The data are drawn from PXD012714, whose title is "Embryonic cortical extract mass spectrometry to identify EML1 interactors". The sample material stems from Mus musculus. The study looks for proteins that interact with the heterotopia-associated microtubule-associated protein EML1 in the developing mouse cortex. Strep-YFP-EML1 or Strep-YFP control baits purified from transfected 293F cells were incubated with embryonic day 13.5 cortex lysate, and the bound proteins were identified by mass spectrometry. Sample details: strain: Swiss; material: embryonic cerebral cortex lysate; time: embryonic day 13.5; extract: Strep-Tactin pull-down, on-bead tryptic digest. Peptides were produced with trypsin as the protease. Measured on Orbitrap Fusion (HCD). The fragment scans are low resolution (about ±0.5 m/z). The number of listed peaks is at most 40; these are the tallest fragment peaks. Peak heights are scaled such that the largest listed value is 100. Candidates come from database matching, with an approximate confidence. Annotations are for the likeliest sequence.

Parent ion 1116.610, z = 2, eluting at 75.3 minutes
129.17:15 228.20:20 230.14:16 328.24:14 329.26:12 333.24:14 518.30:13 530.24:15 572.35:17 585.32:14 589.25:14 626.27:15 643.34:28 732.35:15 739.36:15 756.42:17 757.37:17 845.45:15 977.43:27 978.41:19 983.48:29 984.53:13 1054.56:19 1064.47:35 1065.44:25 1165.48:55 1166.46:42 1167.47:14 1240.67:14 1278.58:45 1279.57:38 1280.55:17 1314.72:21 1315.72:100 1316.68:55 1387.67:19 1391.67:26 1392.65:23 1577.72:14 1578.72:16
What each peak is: 572.35 -> y5; 643.34 -> y6 +A; 757.37 -> y7 +N; 983.48 -> y9 +PE; 1054.56 -> y10 +A; 1240.67 -> y11 +W; 1387.67 -> y12 +F; 585.32 -> b5; 732.35 -> b6 +F; 845.45 -> b7 +I; 626.27 -> y6-NH3; 739.36 -> y7-H2O; 230.14 -> a2; 984.53 -> y9 13C
Top hit: KEDLVFIFWAPENAPLKSK
Assignment confidence: near certain, 99%
Share of listed intensity explained: 26%
Backbone bonds with an ion: 9 of 18
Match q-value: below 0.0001
Source protein: Cofilin-1 (Cfl1, P18760)
Taxon: Mus musculus
Precursor neutral mass: 2231.205 Da
Order not shown by the fragments: K1-V5, P11-E12, P15-K19